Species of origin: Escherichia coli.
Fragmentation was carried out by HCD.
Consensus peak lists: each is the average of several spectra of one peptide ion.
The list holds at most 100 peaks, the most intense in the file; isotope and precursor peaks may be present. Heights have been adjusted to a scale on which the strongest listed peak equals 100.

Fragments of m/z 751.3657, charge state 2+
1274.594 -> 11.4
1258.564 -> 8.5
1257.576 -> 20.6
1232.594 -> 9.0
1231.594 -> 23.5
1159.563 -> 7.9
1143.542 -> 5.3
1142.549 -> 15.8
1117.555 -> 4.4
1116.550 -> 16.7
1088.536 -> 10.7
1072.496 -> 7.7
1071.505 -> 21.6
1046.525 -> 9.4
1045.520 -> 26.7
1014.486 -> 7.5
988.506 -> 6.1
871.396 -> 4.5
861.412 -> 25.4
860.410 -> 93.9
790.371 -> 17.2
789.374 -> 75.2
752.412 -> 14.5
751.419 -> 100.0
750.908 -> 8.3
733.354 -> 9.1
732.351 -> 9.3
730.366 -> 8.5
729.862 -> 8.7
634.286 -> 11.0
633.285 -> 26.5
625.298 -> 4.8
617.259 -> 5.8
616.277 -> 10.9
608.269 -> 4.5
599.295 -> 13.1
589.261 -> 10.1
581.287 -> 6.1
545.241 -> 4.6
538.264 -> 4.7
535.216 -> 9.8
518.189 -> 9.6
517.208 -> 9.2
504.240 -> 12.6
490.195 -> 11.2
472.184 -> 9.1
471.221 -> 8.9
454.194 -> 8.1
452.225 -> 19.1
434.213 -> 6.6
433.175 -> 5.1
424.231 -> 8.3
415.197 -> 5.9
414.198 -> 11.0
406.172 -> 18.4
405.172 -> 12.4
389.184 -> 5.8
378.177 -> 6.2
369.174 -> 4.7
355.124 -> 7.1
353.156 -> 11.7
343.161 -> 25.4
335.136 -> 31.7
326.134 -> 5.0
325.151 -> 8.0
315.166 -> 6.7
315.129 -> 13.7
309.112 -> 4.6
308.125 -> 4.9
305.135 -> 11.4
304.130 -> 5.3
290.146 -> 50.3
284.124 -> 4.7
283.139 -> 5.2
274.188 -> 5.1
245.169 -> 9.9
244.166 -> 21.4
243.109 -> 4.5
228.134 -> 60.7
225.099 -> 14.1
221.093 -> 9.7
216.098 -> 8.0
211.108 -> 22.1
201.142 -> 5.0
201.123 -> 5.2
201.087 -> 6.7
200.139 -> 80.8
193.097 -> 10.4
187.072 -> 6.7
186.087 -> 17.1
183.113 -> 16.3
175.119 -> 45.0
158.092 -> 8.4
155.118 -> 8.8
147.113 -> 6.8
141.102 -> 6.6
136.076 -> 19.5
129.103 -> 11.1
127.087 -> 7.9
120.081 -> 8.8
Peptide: NLDAGK[Carbamyl]AGVEVDDR (99%)
Modifications: carbamylation on K6 | Share of listed intensity explained: 51% | Residues whose order the peaks leave open: N1-L2
Matched peaks: y1-NH3 = 158.09 | y1 = 175.12 | int. DA = 187.07 | a2 = 200.14 | a2 isotope = 201.14 | b2-NH3 = 211.11 | b2 = 228.13 | y2 = 290.15 | a3 = 315.17 | b3-H2O = 325.15 | b3-NH3 = 326.13 | b3 = 343.16 | y3 = 405.17 | b4 = 414.20 | int. DAGK[Carbamyl] = 415.20 | b5-NH3 = 454.19 | b5 = 471.22 | y4 = 504.24 | b6-NH3 = 625.30 | y5 = 633.29 | y5 isotope = 634.29 | y6 = 732.35 | y7 = 789.37 | y7 isotope = 790.37 | y8 = 860.41 | y8 isotope = 861.41 | y9-NH3 = 1014.49 | y10-NH3 = 1071.51 | y10-NH3 isotope = 1072.50 | y10 = 1088.54 | y11-NH3 = 1142.55 | y11-NH3 isotope = 1143.54 | y11 = 1159.56 | y12-NH3 = 1257.58 | y12-NH3 isotope = 1258.56 | y12 = 1274.59